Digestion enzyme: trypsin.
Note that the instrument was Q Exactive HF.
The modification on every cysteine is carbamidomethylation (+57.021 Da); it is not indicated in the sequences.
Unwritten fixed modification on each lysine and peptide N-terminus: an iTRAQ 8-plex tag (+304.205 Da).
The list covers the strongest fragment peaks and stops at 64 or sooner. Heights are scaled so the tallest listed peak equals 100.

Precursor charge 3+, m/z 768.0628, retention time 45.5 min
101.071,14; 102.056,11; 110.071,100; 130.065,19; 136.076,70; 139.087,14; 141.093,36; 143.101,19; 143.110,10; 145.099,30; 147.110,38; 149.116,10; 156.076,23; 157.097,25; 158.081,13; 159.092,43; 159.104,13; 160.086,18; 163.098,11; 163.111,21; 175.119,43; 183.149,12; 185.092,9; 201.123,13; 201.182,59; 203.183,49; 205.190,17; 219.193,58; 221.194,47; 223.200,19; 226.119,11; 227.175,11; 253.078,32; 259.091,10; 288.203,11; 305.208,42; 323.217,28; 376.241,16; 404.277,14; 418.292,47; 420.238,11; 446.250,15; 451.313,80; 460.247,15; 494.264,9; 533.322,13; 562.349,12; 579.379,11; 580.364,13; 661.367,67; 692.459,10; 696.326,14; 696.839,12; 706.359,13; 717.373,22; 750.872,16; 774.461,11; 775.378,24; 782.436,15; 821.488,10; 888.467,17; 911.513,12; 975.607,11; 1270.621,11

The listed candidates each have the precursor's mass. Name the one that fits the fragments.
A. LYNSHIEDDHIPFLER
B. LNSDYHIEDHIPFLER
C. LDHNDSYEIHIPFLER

A: LYNSHIEDDHIPFLER. For the b and y ions, the match counts are 8 for A, 5 for B and 6 for C.

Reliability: secure, 99%
Peak annotations: 102.06 [immonium E]; 110.07 [immonium H]; 136.08 [immonium Y]; 175.12 [y1]; 418.29 [b1]; 460.25 [b5++]; 661.37 [y5]; 774.46 [y6]; 782.44 [b4]; 911.51 [y7]; 1270.62 [y10]